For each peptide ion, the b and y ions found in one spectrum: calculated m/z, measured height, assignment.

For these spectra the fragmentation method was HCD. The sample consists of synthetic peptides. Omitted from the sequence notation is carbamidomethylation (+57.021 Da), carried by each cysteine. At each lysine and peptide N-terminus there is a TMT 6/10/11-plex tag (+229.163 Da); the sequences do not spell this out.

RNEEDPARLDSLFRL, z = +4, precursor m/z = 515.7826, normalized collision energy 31
399.877	5	b(8) 3+
437.217	100	b(5) 2+
475.914	40	b(10) 3+
542.620	5	b(12) 3+
594.348	80	y(10) 2+
635.388	15	y(5)

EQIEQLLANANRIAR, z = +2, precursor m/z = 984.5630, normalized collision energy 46
175.119	34	y(1)
246.156	9	y(2)
359.213	95	b(1)
487.271	100	b(2)
515.341	2	y(4)
600.355	26	b(3)
700.421	1	y(6)
729.398	36	b(4)
805.447	2	b(12) 2+
857.457	32	b(5)
970.541	12	b(6)
1083.625	7	b(7)
1154.662	2	b(8)

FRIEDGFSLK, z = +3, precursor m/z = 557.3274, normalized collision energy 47
245.184	1	y(2) 2+
267.173	51	b(2) 2+
376.276	100	y(1)
377.239	23	b(1)
388.237	30	b(4) 2+
445.750	55	b(5) 2+
474.261	14	b(6) 2+
489.360	31	y(2)
533.340	7	b(2)
547.795	6	b(7) 2+
569.321	2	y(8) 2+
576.392	37	y(3)
591.311	7	b(8) 2+
646.424	1	b(3)
647.853	1	b(9) 2+
723.460	4	y(4)
775.466	6	b(4)
780.482	13	y(5)
890.493	23	b(5)
895.509	4	y(6)
947.515	6	b(6)
1024.551	3	y(7)
1094.583	3	b(7)
1137.635	4	y(8)
1181.615	3	b(8)

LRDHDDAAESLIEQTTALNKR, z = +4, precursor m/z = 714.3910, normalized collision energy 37
175.119	61	y(1)
307.695	35	b(3) 2+
343.254	35	b(1)
376.224	9	b(4) 2+
380.256	4	y(4) 2+
433.738	48	b(5) 2+
491.251	100	b(6) 2+
516.822	9	y(7) 2+
526.770	26	b(7) 2+
562.288	22	b(8) 2+
580.851	17	y(8) 2+
614.382	13	b(3)
625.356	4	y(15) 3+
626.810	39	b(9) 2+
645.372	43	y(9) 2+
670.326	61	b(10) 2+
701.914	39	y(10) 2+
726.868	39	b(11) 2+
758.456	22	y(11) 2+
783.410	26	b(12) 2+
801.972	43	y(12) 2+
847.931	17	b(13) 2+
866.494	30	y(13) 2+
902.012	17	y(14) 2+
931.589	9	y(6)
937.531	35	y(15) 2+
995.044	22	y(16) 2+
1032.636	13	y(7)
1160.695	9	y(8)
1289.737	9	y(9)

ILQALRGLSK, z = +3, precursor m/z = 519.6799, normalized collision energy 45
343.254	74	b(1)
376.276	36	y(1)
395.261	3	y(5) 2+
451.803	3	y(6) 2+
456.338	76	b(2)
462.813	11	b(6) 2+
463.308	78	y(2)
487.321	4	y(7) 2+
491.324	4	b(7) 2+
547.866	3	b(8) 2+
551.351	11	y(8) 2+
576.392	20	y(3)
584.397	100	b(3)
591.382	5	b(9) 2+
607.893	25	y(9) 2+
633.413	83	y(4)
655.434	74	b(4)
768.518	20	b(5)
789.514	2	y(5)
973.636	3	y(7)
981.641	2	b(7)
1101.694	3	y(8)
1214.778	5	y(9)